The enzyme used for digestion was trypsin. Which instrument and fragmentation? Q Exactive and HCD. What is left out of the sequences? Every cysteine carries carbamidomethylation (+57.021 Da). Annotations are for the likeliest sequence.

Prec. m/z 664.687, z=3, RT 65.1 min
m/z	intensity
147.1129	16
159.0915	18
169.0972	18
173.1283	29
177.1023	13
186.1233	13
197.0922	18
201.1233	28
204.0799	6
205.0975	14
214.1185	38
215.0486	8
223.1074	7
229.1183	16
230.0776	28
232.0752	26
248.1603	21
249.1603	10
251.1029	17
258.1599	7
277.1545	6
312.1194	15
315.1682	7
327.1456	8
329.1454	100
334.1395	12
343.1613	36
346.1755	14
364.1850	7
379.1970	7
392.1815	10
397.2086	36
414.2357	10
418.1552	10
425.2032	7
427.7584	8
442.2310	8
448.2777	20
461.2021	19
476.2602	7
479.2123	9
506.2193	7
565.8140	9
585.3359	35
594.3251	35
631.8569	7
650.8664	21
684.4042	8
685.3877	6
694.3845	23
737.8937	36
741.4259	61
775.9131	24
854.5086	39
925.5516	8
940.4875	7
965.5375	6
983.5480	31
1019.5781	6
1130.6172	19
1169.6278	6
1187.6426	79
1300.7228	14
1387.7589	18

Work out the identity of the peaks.
y(1) (147.1129), y(2) (248.1603), y(4) (448.2777), y(5) (585.3359), y(6) (684.4042), y(7) (741.4259), y(8) (854.5086), y(8)(2+) (427.7584), y(9) (983.5480), y(10) (1130.6172), y(10)(2+) (565.8140), y(11) (1187.6426), y(11)(2+) (594.3251), y(12) (1300.7228), y(12)(2+) (650.8664), y(13) (1387.7589), y(13)(2+) (694.3845), y(14)(2+) (775.9131), b(2) (214.1185), b(3) (329.1454), b(4) (442.2310), y(9)-18 (965.5375), y(11)-18 (1169.6278), b(2)-17 (197.0922), b(3)-17 (312.1194), b(4)-17 (425.2032), a(2) (186.1233), a(4) (414.2357), int. SI-28 (173.1283), int. GF-28 (177.1023), int. SI (201.1233), int. GF (205.0975), int. YS-28 (223.1074), int. DL (229.1183), int. ND (230.0776), int. LY-28 (249.1603), int. YS (251.1029), int. LY (277.1545), int. GFE (334.1395), int. NDL (343.1613), int. LYS-18 (346.1755), int. LYS (364.1850), int. DLY (392.1815), int. DLYS (479.2123)

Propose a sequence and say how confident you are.
VNDLYSIGFEIGVHSITK [99%]

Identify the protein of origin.
NodB homology domain-containing protein (PSYICH_LOCUS74, A0A9P0CCV0), residues 103 to 120.

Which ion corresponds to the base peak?
The ion observed at m/z 329.1454 is b(3). It represents the first 3 residues (VND), charge 1+.

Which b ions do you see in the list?
b2, b3 and b4.

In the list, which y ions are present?
y1, y2, y4, y5, y6, y7, y8, y9, y10, y11, y12, y13 and y14.